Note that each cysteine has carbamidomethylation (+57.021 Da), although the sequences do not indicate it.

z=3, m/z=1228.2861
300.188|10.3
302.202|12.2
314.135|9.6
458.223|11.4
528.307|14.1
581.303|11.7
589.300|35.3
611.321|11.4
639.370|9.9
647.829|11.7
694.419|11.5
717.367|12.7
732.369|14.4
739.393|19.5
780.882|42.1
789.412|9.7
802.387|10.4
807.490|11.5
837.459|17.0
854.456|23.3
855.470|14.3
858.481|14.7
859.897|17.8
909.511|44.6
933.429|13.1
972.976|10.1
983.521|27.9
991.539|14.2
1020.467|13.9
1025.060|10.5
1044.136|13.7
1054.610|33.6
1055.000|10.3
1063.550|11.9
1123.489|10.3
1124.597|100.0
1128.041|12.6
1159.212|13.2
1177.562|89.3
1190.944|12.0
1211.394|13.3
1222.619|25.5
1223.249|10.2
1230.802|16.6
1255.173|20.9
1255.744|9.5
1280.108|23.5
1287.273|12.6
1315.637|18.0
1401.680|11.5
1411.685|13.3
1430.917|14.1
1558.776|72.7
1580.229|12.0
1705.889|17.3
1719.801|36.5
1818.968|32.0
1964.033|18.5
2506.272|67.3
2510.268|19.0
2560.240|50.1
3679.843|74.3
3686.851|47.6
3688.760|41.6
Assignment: LAGSEPSLVQAAPGQAVQLFCPGNIPSEFQAGWQK (strong, 90%)
Elemental formula: C165H252N44O50S | Precursor error: +3.1 ppm | Cleavages seen: 10 of 34 | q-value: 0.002 | From protein: Papilin (Papln, Q9EPX2) | Stretches of unproven order: L1-E5, P6-V9, Q10-A11, P13-L19, P22-I25, P26-F29, A31-K35
Interpreted peaks:
- 589.300: y5
- 717.367: y6 +Q
- 1177.562: y10
- 1558.776: y14
- 859.897: y15++ +C
- 933.429: y16++ +F
- 1280.108: y23++
- 1315.637: y24++ +A
- 458.223: b5
- 854.456: b9
- 1124.597: b12 +QAA
- 2506.272: b25
- 1222.619: p-NH3+++
- 300.188: internal SLV
- 314.135: internal SEP
- 581.303: internal PGQAVQ

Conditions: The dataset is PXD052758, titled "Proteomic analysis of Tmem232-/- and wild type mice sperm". Organism: Mus musculus. The study asks how loss of the transmembrane protein TMEM232 causes immotile, malformed sperm and male infertility in mice. Sperm from caudal epididymides of three Tmem232 knockout and three wild-type adult mice were compared by TMT-labelled quantitative proteomics. Experimental condition: material: sperm from caudal epididymis; time: 8 weeks old; multiplexed genotypes: Tmem232 knockout and wild type. Proteolytic enzyme: trypsin. Analysis was carried out on timsTOF Pro. The peak lists were processed by MaxQuant, which moves fragments of known charge to their 1+ m/z.